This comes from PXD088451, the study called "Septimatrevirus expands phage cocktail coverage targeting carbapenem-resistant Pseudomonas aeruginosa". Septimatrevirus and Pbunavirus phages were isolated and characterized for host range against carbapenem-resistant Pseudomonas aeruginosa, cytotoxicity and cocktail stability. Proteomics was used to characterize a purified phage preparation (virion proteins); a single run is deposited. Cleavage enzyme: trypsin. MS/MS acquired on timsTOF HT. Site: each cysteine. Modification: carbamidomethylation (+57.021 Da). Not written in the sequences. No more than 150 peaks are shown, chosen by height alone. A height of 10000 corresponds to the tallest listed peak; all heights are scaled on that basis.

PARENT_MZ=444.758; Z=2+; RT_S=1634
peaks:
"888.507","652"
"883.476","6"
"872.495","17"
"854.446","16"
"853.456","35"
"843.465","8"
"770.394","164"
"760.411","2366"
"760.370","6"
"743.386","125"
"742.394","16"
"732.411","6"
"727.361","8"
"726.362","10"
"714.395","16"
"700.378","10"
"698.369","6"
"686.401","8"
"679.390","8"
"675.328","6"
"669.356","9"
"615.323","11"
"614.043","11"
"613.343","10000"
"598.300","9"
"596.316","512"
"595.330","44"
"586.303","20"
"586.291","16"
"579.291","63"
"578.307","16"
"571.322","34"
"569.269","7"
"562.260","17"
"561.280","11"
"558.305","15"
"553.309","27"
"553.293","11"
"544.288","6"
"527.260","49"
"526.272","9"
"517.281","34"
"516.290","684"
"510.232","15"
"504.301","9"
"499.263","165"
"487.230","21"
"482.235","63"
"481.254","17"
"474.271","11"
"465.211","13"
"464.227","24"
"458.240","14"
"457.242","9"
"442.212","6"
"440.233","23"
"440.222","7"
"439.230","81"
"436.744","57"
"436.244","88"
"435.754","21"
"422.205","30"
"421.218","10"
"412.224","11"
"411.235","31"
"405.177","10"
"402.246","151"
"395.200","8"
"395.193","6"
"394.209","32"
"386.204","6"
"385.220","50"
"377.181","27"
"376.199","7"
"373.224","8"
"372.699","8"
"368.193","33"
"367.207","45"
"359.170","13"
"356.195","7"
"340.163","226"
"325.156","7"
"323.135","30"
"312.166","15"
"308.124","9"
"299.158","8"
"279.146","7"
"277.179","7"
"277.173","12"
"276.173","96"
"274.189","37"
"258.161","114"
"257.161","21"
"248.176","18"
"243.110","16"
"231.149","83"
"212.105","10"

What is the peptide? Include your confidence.
1) KFPNQVR [99%]

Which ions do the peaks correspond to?
274.189 (y2), 402.246 (y3), 516.290 (y4), 613.343 (y5), 760.411 (y6), 276.173 (b2), 373.224 (b3), 615.323 (b5), 714.395 (b6), 257.161 (y2-NH3), 385.220 (y3-NH3), 499.263 (y4-NH3), 596.316 (y5-NH3), 743.386 (y6-NH3), 258.161 (b2-H2O), 356.195 (b3-NH3), 598.300 (b5-NH3), 299.158 (b5-H2O++), 248.176 (a2), 686.401 (a6), 435.754 (precursor-H2O++), 436.244 (precursor-NH3++), 888.507 (precursor), 212.105 (PN internal), 243.110 (NQ internal), 340.163 (PNQ internal), 359.170 (FPN internal), 439.230 (PNQV internal), 487.230 (FPNQ internal), 277.173 (b2 13C), 277.179 (b2 13C), 436.744 (precursor-NH3++ 13C), 440.233 (PNQV internal 13C)

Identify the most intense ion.
The m/z 613.343 peak is y5, meaning the last 5 residues (PNQVR), charge 1+.

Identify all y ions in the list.
y2, y3, y4, y5 and y6.

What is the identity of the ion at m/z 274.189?
It is y2 at m/z 274.189: the last 2 residues (VR), charge 1+.

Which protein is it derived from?
Internal (Core) protein (A0A6M4B765, Pseudomonas phage), residues 699 to 705.